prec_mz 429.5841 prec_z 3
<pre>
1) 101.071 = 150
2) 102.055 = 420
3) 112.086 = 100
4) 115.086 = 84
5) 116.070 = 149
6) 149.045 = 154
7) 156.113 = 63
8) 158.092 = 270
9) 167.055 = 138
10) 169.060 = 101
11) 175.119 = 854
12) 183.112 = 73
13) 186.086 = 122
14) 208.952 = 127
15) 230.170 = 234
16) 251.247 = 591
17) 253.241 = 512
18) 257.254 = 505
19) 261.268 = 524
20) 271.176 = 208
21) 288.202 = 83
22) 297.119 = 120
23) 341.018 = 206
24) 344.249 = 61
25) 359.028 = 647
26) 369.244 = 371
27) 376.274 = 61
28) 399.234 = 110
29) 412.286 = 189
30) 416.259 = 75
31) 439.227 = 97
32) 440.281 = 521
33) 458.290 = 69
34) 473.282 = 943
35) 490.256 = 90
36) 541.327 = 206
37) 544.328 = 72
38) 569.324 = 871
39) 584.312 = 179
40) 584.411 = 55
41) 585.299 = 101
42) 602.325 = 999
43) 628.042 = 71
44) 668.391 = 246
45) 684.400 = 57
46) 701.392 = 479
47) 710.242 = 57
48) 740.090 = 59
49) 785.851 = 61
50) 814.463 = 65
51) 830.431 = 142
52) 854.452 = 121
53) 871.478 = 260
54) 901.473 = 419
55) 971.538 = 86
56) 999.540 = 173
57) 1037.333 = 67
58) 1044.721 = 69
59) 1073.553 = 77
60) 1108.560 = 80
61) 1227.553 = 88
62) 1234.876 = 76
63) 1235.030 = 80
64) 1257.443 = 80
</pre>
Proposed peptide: (+229.16)-RAEVEGQLR
Probability: 0.99
Mods: a TMT 6/10/11-plex tag on the N-terminus; Molecular formula: C51[13C]4H96N17[15N]O17; Mass error: -0.1 ppm; Bonds covered: 8 of 8; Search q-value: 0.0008; Protein: Rootletin (MGAL_10B000947, A0A8B6DRF6); Order not fixed by the main ion series: none
What each peak is: y1 = 175.119; y2 = 288.202; y3 = 416.259; y4 = 473.282; y5 = 602.325; y6 = 701.392; y7 = 830.431; y8 = 901.473; b5 = 814.463; b6 = 871.478; b7 = 999.540; y1-NH3 = 158.092; y2-NH3 = 271.176; y3-NH3 = 399.234; y5-H2O = 584.312; y5-NH3 = 585.299; b2-NH3 = 440.281; b3-NH3 = 569.324; b4-NH3 = 668.391; b6-NH3 = 854.452; internal GQ = 186.086; imm Q = 101.071; imm E = 102.055; imm R-NH3 = 112.086; whole tag = 230.170

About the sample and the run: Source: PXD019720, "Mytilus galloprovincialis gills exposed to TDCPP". The sample was prepared from Mytilus galloprovincialis. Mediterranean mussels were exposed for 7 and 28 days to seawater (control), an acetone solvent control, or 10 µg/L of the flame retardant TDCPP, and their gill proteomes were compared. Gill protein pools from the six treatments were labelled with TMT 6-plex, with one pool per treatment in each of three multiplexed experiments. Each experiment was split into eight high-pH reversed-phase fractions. Sample details: run type: fraction series; material: gills; mixed conditions: control, solvent control (acetone) and TDCPP 10 µg/L at 7 and 28 days; extract: high pH reversed-phase peptide fraction; fraction: fraction 3. Digestion protease: trypsin. Measurements were performed with LTQ Orbitrap Elite as the instrument.